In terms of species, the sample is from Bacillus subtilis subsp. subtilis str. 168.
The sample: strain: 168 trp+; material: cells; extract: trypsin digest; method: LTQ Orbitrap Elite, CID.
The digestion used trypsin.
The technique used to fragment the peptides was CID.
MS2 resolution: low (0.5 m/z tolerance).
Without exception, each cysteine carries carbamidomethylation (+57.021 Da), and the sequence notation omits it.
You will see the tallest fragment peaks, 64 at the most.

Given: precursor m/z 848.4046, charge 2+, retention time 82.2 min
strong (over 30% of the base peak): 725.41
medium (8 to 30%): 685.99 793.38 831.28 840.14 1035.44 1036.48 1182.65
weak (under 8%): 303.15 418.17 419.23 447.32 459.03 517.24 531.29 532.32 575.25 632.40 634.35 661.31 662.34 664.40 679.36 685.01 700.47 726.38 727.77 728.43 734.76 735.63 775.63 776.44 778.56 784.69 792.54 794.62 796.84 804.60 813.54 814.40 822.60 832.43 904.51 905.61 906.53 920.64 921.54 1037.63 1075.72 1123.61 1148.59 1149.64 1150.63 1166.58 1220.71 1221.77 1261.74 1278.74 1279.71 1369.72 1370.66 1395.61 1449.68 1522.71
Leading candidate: EIYAALDQCTIDQR
Confidence in the match: 0.99
Chemical formula: C71H114N20O26S
Precursor mass error: +0.7 ppm
Share of listed intensity explained: 20%
Backbone bonds with an ion: 6 of 13
Source protein: ECF RNA polymerase sigma factor SigX (sigX, P35165)
Residues: 110-123
Taxon: Bacillus subtilis
Fragment ions: [(303.15, "y2"), (418.17, "y3"), (531.29, "y4"), (632.40, "y5"), (1035.44, "y8"), (661.31, "b6"), (904.51, "b8"), (840.14, "precursor-NH3^2"), (662.34, "b6+i"), (905.61, "b8+i"), (1036.48, "y8+i")]